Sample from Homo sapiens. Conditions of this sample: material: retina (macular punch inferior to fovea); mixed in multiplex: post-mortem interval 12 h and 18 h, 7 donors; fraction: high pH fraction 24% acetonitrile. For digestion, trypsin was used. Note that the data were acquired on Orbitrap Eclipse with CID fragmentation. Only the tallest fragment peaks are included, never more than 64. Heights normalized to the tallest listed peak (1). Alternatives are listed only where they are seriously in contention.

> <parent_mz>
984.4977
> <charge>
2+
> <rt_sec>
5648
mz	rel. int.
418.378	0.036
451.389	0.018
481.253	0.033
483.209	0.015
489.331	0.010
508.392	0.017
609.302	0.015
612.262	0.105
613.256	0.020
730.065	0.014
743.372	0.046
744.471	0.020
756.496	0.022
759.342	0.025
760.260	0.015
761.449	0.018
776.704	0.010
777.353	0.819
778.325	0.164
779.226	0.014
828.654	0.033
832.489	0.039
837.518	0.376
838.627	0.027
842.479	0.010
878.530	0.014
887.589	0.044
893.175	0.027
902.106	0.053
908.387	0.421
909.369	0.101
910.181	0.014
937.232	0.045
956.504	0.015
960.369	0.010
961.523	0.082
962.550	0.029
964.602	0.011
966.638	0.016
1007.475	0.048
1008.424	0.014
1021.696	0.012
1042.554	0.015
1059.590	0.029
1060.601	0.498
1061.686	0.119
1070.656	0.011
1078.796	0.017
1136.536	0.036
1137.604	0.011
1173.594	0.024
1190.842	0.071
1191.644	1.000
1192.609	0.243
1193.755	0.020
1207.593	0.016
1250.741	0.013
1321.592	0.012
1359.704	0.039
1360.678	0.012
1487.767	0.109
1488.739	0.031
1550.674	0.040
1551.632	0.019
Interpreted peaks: 489.331 [b2], 759.342 [y6-H2O], 761.449 [b5], 777.353 [y6], 832.489 [b6], 908.387 [y7], 961.523 [b7], 1007.475 [y8], 1042.554 [b8-H2O], 1060.601 [b8], 1136.536 [y9], 1173.594 [b9-H2O], 1191.644 [b9], 1207.593 [y10], 1321.592 [y11], 1359.704 [b11], 1487.767 [b12], 1550.674 [y14]
ID: [+304.2071]-IAGTNAEVMPAQWEF
Match probability: 99%
Modifications: a TMTpro tag on the N-terminus | Calculated mass: 1966.9783 Da | Mass error: +1.3 ppm | Backbone bonds with an ion: 10 of 14 | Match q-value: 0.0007 | Protein: Glutamine synthetase (GLUL, P15104) | Residues: 190-204 | Order not shown by the fragments: G3-T4, P10-A11, W13-F15